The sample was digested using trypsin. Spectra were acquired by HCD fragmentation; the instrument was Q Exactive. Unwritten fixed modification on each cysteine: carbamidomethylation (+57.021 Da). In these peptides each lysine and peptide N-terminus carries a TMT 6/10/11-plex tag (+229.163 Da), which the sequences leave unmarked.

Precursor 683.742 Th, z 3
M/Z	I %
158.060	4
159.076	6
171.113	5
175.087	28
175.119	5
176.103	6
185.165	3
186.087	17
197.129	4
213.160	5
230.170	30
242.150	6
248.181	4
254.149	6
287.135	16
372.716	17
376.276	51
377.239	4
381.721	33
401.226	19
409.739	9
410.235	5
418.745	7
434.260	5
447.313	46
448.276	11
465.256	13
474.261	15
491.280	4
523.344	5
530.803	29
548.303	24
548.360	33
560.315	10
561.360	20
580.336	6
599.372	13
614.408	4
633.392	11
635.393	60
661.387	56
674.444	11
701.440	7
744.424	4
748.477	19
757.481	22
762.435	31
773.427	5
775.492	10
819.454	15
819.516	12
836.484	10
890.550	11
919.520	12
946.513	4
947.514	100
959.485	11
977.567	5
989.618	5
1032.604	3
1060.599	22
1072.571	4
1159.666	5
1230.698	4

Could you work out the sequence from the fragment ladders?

For precursor m/z 683.742 and charge 3+: neutral mass 2048.204 Da.

y ions read from the C-terminal end; the starting point is water plus a proton (19.018):
y1 376.276: +357.258 = K(+229.16)
y2 447.313: +71.037 = A
y3 548.360: +101.047 = T
y4 635.393: +87.033 = S
y5 748.477: +113.084 = L/I
y6 819.516: +71.039 = A
y7 890.550: +71.034 = A
y8 989.618: +99.068 = V
Interval from the last y ion to the full peptide (MH+): 1059.59 = residues not identified by this step

For the b series, read from the N-terminus and start from a proton (1.007):
b2 434.260: +433.253 = tentatively F + G, after taking off the terminal +229.16, order unknown
b3 491.280: +57.020 = G
b4 548.303: +57.023 = G
b5 661.387: +113.084 = L/I
b6 762.435: +101.048 = T
b7 819.454: +57.019 = G
b8 947.514: +128.060 = Q
b9 1060.599: +113.085 = L/I
b10 1159.666: +99.067 = V
b11 1230.698: +71.032 = A

Together the steps give (433.253 Da)GGLTGQLVAALSTAK, with each open stretch written as its mass. I and L are not distinguished.

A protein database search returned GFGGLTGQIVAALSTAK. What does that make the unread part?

433.253 Da is (+229.16)-GF, whose residues add up to 433.253.
Total: 2048.204 Da calculated, 2048.204 Da from the precursor.

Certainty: 99%
Fragment matches: [(947.514, "b8"), (635.393, "y4"), (661.387, "b5"), (376.276, "y1"), (447.313, "y2"), (548.360, "y3"), (762.435, "b6"), (230.170, "whole tag"), (548.303, "b4"), (1060.599, "b9"), (748.477, "y5"), (186.087, "internal GQ"), (287.135, "internal TGQ"), (819.454, "b7"), (919.520, "a8"), (819.516, "y6"), (633.392, "a5"), (890.550, "y7"), (242.150, "internal QI"), (159.076, "internal TG"), (1159.666, "b10"), (171.113, "internal GL"), (989.618, "y8"), (213.160, "internal IV"), (434.260, "b2"), (744.424, "b6-H2O"), (491.280, "b3"), (1230.698, "b11"), (185.165, "internal IV-CO"), (1032.604, "a9")]